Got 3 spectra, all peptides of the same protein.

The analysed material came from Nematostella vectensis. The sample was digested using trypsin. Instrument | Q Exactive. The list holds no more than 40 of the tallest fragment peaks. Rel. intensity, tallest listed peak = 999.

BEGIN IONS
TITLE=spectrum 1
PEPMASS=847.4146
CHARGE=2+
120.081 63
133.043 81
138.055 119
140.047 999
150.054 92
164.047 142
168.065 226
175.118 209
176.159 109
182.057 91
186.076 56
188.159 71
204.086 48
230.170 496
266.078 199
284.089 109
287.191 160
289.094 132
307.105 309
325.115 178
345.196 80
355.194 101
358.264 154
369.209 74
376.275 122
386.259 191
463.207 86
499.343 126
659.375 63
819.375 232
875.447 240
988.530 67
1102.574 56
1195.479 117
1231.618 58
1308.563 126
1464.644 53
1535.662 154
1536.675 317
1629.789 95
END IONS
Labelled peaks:
* 133.043 = imm(C(cam))
* 175.118 = y1
* 230.170 = intact tag
* 287.191 = b1
* 358.264 = a2
* 386.259 = b2
* 463.207 = y3
* 499.343 = b3
* 659.375 = b4
* 819.375 = y6
* 875.447 = b6
* 988.530 = b7
* 1102.574 = b8
* 1195.479 = y9
* 1231.618 = b9
* 1308.563 = y10
Candidate peptides: {"[TMT6plex]-GVIC[Carbamidomethyl]TDINEC[Carbamidomethyl]QR": "99%"}

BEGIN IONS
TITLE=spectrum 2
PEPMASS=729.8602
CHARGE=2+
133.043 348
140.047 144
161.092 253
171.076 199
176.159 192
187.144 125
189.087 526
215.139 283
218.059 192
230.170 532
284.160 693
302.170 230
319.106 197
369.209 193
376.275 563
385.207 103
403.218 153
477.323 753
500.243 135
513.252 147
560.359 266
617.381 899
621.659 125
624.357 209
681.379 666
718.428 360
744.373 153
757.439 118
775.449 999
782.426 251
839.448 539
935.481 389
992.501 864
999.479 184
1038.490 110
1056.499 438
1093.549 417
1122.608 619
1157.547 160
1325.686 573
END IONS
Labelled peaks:
* 133.043 = imm(C(cam))
* 161.092 = a2
* 171.076 = b2-H2O
* 187.144 = int. LT-CO
* 189.087 = b2
* 215.139 = int. LT
* 218.059 = int. GC[Carbamidomethyl]
* 230.170 = intact tag
* 284.160 = b3-H2O
* 302.170 = b3
* 319.106 = int. TGC[Carbamidomethyl]
* 376.275 = y1
* 385.207 = b4-H2O
* 403.218 = b4
* 477.323 = y2
* 500.243 = y7++
* 560.359 = y3-CH4SO
* 617.381 = y4-CH4SO
* 624.357 = y3
* 681.379 = y4
* 718.428 = y5-CH4SO
* 775.449 = y6-CH4SO
* 782.426 = y5
* 839.448 = y6
* 935.481 = y7-CH4SO
* 992.501 = y8-CH4SO
* 999.479 = y7
* 1038.490 = y8-H2O
* 1056.499 = y8
* 1093.549 = y9-CH4SO
* 1157.547 = y9
Candidate peptides: {"TSLTGC[Carbamidomethyl]GTGM[Oxidation]TK[TMT6plex]": "99%"}

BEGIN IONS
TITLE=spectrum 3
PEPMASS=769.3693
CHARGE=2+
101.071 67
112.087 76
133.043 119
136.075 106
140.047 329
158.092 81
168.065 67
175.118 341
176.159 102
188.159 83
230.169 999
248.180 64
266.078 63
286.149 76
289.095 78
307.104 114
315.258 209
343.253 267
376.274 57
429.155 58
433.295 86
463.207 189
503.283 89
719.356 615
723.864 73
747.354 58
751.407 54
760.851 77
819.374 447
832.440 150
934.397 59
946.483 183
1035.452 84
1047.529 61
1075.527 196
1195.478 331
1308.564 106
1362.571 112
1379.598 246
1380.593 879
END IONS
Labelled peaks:
* 101.071 = imm(Q)
* 112.087 = imm(R-NH3)
* 133.043 = imm(C(cam))
* 158.092 = y1-NH3
* 175.118 = y1
* 230.169 = intact tag
* 286.149 = y2-NH3
* 289.095 = int. C[Carbamidomethyl]Q
* 315.258 = a1
* 343.253 = b1
* 463.207 = y3
* 503.283 = b2
* 719.356 = b4
* 760.851 = precursor-NH3++
* 819.374 = y6
* 832.440 = b5
* 934.397 = y7
* 946.483 = b6
* 1035.452 = y8
* 1047.529 = a7
* 1075.527 = b7
* 1195.478 = y9
Candidate peptides: {"[TMT6plex]-IC[Carbamidomethyl]TDINEC[Carbamidomethyl]QR": "99%"}

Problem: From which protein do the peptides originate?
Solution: Uncharacterized protein (NEMVEDRAFT_v1g238064, A7RGF1).

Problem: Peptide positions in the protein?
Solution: GVICTDINECQR (119-130), ICTDINECQR (121-130), TSLTGCGTGMTK (230-241).

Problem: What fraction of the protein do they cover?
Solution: 24 of the 529 residues, or 5%.